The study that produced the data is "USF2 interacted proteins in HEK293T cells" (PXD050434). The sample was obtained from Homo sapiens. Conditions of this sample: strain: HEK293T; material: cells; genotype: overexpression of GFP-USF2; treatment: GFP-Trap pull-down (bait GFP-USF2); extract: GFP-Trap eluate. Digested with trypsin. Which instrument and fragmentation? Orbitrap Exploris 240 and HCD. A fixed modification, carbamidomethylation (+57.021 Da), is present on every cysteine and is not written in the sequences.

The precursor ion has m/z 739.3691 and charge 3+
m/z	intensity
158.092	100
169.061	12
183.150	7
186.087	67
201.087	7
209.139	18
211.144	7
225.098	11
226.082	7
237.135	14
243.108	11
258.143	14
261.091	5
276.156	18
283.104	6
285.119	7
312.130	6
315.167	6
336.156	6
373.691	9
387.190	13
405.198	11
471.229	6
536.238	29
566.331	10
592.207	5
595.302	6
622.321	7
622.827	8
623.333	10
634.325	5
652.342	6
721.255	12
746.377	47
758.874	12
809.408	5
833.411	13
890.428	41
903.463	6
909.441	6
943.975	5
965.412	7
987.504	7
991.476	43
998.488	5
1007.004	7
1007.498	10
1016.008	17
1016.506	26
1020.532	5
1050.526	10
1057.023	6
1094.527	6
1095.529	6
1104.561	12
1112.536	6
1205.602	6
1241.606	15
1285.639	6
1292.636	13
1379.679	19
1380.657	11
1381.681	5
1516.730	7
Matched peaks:
  276.16 y2 +EK
  405.20 y3 +E
  536.24 y4 +M
  746.38 y6 +PI
  373.69 y6++
  833.41 y7 +S
  890.43 y8 +G
  991.48 y9 +T
  1104.56 y10 +L
  1205.60 y11 +T
  1292.64 y12 +S
  1379.68 y13 +S
  1516.73 y14 +H
  758.87 y14++
  943.98 y18++
  987.50 y19++ +S
  1016.01 y20++ +G
  186.09 b2 +NA
  243.11 b3 +G
  1112.54 b12
  258.14 y2-H2O
  387.19 y3-H2O
  1007.00 y20-H2O++
  1007.50 y20-NH3++
  169.06 b2-NH3
  225.10 b3-H2O
  226.08 b3-NH3
  312.13 b4-H2O
  1094.53 b12-H2O
  158.09 a2
  183.15 internal PI-CO
  211.14 internal PI
  261.09 internal ME
  315.17 internal GSGL
  471.23 internal PIME
  1016.51 y20++ isotope
  1095.53 b12-H2O isotope
Hits: {"NAGSGLLSHSSTLTGSPIMEEK": "almost certain"}
Formula: C92H154N26O35S | Theoretical neutral mass: 2215.0791 Da | Error: +2.9 ppm | Cleavages seen: 15 of 21 | Measured neutral mass: 2215.085 Da | Specificity: one end was not made by the enzyme | Stretches of unproven order: N1-A2, G5-S8, P17-I18, E21-K22